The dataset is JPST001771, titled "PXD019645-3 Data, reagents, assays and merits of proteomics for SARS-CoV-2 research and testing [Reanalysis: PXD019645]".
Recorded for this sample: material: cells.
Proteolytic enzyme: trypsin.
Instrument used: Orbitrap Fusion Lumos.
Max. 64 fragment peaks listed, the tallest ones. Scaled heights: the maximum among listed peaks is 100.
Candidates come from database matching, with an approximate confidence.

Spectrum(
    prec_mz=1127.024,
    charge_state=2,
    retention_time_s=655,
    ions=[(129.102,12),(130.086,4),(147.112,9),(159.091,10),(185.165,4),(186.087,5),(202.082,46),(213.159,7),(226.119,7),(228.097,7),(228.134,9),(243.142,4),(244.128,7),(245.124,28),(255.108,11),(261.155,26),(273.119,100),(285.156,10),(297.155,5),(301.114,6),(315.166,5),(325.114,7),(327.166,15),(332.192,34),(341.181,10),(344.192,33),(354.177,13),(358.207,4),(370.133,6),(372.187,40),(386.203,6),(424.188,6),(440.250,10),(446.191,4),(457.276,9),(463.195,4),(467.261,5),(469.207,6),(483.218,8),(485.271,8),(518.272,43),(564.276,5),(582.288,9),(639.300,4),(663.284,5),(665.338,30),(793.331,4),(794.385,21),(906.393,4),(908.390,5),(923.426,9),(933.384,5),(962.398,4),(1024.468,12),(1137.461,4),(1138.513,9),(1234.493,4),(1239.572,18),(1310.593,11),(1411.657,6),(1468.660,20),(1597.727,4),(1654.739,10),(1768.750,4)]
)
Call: SGGAVLNGEGTATNTEEFWANK
Conf.: 99%
Mods: none
Elemental formula: C96H145N27O36
Matched intensity: 83%
Cleavages seen: 19 of 21
Observed mass: 2252.033 Da
Order not shown by the fragments: S1-G3
Annotation: 273.119: b4, 202.082: b3, 518.272: y4, 372.187: b5, 332.192: y3, 344.192: a5, 665.338: y5, 245.124: a4, 261.155: y2, 794.385: y6, 1468.660: y13, 1239.572: y10, 354.177: b5-H2O, 129.102: y1-H2O, 1024.468: y8, 255.108: b4-H2O, 1310.593: y11, 1654.739: y15, 285.156: int. LNG, 159.091: W immonium, 228.134: int. LN, 147.112: y1, 457.276: a6, 582.288: b7-NH3, 923.426: y7, 1138.513: y9, 485.271: b6, 244.128: y2-NH3, 213.159: int. VL, 1411.657: y12, 301.114: int. NGE, 467.261: b6-H2O, 315.166: y3-NH3, 186.087: int. AN, 639.300: b8-NH3, 1768.750: y16, 463.195: int. EFW, 130.086: y1-NH3, 185.165: int. VL-CO, 906.393: y7-NH3, 446.191: int. TNTE, 1597.727: y14